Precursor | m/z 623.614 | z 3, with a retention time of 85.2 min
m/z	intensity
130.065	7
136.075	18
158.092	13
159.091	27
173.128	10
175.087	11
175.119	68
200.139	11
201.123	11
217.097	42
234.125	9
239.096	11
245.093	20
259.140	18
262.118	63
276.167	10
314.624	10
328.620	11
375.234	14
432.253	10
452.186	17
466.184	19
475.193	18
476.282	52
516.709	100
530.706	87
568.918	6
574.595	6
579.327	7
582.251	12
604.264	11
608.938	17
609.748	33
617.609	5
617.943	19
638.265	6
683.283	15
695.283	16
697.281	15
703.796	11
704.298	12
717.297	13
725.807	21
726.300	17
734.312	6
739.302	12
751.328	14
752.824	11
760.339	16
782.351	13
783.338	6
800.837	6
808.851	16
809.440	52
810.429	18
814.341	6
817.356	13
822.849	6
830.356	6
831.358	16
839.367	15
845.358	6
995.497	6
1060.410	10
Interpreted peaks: y1 175.119 | b2 262.118 | y4 476.282 | y6 809.440 | imm. W 159.091 | b2-17 245.093 | precursor-17^3 617.943 | y2-17 259.140 | y3 375.234 | y1-17 158.092 | y12-17^2 739.302 | y2 276.167 | b9 1060.410 | a2 234.125 | y8 995.497 | y14^3 574.595 | precursor-18^3 617.609
Likeliest peptide: FNINEFAGEWFTVTR and a calcium ion in place of two protons (+37.947 Da), position not fixed by the fragments
Estimated confidence: 90%
Source protein: Uncharacterized protein (DPMN_145644, A0A9D4J1D9)

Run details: organism=Dreissena polymorpha. Proteins were proteolysed with trypsin. For these measurements the instrument was Q Exactive HF.